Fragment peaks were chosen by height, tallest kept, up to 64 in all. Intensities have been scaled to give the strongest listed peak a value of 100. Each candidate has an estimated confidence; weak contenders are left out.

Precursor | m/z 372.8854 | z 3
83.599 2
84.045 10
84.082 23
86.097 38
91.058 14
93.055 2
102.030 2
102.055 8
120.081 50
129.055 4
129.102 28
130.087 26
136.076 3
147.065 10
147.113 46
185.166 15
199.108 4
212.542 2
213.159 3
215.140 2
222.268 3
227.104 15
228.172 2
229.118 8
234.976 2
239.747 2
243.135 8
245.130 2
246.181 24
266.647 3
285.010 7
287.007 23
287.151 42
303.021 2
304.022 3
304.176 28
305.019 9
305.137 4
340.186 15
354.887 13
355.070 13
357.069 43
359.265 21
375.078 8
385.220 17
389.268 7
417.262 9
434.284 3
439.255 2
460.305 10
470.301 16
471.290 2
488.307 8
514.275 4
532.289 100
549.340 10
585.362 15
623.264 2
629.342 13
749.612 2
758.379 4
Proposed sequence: FRLDPELVK 99%
Mods: none | Molecular formula: C52H85N13O14 | Error: +0.4 ppm | Share of listed intensity explained: 75% | Cleavages seen: 7 of 8 | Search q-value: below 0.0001 | Measured neutral mass: 1115.634 Da | Residues the ladder does not order: F1-R2
Assigned peaks: 84.045 immonium E-H2O, 84.082 immonium K-NH3, 86.097 immonium L/I, 102.055 immonium E, 120.081 immonium F, 129.102 y1-H2O, 130.087 y1-NH3, 147.113 y1, 185.166 internal LV-CO, 199.108 internal PE-CO, 213.159 internal LV, 215.140 internal EL-CO, 227.104 internal PE, 228.172 y2-H2O, 229.118 internal LD, 243.135 internal EL, 246.181 y2, 266.647 b4^2, 287.151 b2-NH3, 304.176 b2, 340.186 internal PEL, 359.265 y3, 385.220 internal RLD, 389.268 a3, 417.262 b3, 439.255 internal PELV, 470.301 y4-H2O, 488.307 y4, 514.275 b4-H2O, 532.289 b4, 585.362 y5, 629.342 b5, 758.379 b6

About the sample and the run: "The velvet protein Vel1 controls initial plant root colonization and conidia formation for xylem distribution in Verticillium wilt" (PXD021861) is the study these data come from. Source species: Verticillium dahliae JR2. Experimental condition: strain: JR2; material: mycelium; medium: potato dextrose medium; time: 72 h growth; extract: GFP-Trap affinity pull-down. The protease here was trypsin. MS instrument: Q Exactive HF. Peaks come from MaxQuant's processed lists, in which most multiply charged fragments are given as 1+.